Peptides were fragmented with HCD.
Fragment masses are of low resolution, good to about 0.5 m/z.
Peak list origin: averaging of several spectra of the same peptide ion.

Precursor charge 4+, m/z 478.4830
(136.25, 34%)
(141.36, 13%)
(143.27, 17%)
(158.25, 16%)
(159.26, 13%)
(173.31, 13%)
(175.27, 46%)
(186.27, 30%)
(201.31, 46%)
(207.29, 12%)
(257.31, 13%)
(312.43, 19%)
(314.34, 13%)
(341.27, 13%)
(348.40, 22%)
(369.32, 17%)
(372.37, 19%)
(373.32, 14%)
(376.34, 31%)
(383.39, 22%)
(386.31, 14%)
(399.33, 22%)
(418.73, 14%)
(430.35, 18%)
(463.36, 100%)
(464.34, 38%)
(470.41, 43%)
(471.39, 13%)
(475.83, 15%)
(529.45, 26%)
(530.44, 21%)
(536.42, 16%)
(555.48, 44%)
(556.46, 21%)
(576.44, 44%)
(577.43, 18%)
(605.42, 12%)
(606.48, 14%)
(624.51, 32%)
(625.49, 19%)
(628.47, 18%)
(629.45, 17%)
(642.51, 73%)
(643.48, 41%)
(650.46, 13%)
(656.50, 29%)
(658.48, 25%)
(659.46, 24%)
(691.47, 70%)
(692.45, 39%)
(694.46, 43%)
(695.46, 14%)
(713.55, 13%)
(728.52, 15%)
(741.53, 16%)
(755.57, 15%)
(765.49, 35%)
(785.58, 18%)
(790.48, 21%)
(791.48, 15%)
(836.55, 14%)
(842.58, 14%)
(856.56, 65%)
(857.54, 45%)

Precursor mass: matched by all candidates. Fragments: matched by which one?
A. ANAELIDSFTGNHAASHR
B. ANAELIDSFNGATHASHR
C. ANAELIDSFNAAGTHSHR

C. Matching the b and y ions to the spectrum gives 11 for A, 13 for B and 16 for C.

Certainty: 0.99
Identified fragments: 158.25 is a2 or y1-NH3, 175.27 is y1, 186.27 is b2, 257.31 is b3, 383.39 is y7^2+, 386.31 is b4, 399.33 is y3, 475.83 is y9^2+, 536.42 is y4, 576.44 is y16^3+, 650.46 is y12^2+, 694.46 is y6, 695.46 is y6 13C, 765.49 is y7, 836.55 is y8